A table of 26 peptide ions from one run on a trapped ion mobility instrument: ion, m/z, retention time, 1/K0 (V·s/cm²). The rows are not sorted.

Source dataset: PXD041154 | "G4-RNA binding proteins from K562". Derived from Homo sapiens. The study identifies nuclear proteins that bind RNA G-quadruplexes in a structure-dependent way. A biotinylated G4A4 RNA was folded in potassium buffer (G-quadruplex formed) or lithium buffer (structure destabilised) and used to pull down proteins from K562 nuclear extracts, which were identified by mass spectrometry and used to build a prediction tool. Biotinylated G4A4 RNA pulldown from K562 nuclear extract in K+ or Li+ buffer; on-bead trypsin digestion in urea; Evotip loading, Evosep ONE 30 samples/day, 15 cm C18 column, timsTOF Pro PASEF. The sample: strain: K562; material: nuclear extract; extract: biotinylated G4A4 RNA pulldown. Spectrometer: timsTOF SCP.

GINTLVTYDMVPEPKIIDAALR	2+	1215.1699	38.9	1.364
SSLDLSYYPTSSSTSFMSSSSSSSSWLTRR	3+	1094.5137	34.0	1.098
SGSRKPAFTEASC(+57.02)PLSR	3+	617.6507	14.7	0.830
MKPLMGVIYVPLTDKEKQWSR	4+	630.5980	29.8	0.872
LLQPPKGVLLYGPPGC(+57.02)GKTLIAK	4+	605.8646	28.2	0.936
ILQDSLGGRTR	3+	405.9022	13.8	0.726
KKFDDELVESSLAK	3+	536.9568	20.0	0.756
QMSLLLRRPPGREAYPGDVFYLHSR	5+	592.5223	27.0	0.887
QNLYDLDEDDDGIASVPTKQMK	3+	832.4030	26.8	1.012
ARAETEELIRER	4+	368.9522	13.4	0.712
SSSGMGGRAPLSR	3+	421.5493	10.8	0.727
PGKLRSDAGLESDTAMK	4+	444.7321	13.4	0.752
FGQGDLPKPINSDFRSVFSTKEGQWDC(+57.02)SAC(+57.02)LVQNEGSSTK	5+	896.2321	32.1	1.059
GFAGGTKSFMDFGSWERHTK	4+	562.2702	27.7	0.797
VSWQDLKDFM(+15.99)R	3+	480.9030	28.9	0.732
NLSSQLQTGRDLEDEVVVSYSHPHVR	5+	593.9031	29.6	0.848
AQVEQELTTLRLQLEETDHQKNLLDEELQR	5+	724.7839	36.5	0.927
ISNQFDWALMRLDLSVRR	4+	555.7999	37.2	0.794
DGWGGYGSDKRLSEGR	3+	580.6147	17.5	0.853
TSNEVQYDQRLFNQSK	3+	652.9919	20.6	0.855
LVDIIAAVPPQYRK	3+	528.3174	28.7	0.788
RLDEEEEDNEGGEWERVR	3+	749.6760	18.2	0.885
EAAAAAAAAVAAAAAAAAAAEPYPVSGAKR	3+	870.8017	39.9	1.151
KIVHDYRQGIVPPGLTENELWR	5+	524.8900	27.8	0.862
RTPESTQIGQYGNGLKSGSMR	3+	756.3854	17.0	0.982
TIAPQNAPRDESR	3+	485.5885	9.3	0.793